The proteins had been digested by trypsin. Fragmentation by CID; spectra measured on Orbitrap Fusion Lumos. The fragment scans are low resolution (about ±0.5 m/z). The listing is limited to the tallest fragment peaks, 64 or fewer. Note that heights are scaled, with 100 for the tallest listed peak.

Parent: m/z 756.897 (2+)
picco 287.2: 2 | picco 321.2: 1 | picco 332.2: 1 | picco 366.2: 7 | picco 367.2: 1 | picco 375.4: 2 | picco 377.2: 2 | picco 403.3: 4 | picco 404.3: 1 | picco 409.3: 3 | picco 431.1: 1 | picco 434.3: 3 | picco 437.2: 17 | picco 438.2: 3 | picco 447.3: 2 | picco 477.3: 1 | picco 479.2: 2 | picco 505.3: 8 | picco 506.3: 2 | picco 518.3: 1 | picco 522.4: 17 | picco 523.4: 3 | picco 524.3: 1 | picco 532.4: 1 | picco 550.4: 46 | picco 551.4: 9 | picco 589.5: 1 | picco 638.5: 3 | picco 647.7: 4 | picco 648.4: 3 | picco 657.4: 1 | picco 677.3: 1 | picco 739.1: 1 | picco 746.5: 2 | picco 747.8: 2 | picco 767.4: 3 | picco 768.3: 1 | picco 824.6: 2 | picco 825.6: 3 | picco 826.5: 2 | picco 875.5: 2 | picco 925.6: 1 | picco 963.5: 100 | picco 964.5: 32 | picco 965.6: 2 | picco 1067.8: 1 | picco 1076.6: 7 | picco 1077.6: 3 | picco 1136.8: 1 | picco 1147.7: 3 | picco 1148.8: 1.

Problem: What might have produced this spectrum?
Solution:
  AFFALPVENFTTR (high)

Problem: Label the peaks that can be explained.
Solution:
963.5: y8
550.4: b5
964.5: y8+i
522.4: a5
437.2: b4
551.4: b5+i
366.2: b3
1076.6: y9
767.4: y6
1147.7: y10
638.5: y5
1077.6: y9+i
438.2: b4+i
409.3: a4
875.5: b8
367.2: b3+i
1148.8: y10+i
768.3: y6+i